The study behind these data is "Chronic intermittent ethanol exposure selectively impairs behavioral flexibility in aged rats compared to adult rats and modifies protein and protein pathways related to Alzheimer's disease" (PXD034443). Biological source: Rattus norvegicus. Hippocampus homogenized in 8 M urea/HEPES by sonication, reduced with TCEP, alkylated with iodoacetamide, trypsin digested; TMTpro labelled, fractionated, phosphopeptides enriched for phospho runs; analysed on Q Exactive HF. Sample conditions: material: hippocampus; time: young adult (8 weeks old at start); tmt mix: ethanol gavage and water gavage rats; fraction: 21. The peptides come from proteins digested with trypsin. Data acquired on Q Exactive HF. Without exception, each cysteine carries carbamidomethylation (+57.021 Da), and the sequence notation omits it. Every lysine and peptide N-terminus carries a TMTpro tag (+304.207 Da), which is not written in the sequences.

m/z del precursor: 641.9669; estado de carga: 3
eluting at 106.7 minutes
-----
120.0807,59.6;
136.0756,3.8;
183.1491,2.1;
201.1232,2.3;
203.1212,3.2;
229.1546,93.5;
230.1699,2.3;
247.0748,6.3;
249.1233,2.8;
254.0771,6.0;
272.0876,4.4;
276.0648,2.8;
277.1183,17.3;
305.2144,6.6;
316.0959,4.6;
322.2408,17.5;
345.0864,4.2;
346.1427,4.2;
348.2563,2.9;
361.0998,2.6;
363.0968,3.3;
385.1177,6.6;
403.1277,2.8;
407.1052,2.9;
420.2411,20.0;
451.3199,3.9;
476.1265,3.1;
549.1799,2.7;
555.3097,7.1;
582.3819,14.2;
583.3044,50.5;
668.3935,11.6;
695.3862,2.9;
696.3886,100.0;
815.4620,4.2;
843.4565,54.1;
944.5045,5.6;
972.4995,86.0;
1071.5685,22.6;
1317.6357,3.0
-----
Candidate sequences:
1) DYIFEVMDCSMPL (99%)
Molecular formula: C79[13C]7H131N15[15N]2O26S3
Calculated monoisotopic mass: 1922.8789 Da
Share of listed intensity explained: 87%
Species: Rattus norvegicus
Neutral mass: 1922.879 Da
Termini: one end was not made by the enzyme
Residues whose order the peaks leave open: M7-D8, C9-M11, P12-L13
Ion assignments: b3 = 696.39; y2 = 229.15; b5 = 972.50; F immonium = 120.08; b4 = 843.46; b2 = 583.30; b6 = 1071.57; b1 = 420.24; int FE = 277.12; a3 = 668.39; a2 = 555.31; whole tag = 305.21; int MD = 247.07; a5 = 944.50; a4 = 815.46; int DCS-H2O = 345.09; int VMD = 346.14; Y immonium = 136.08; int DCS = 363.10; b8 = 1317.64; int MDC = 407.11; int FE-CO = 249.12; int DC = 276.06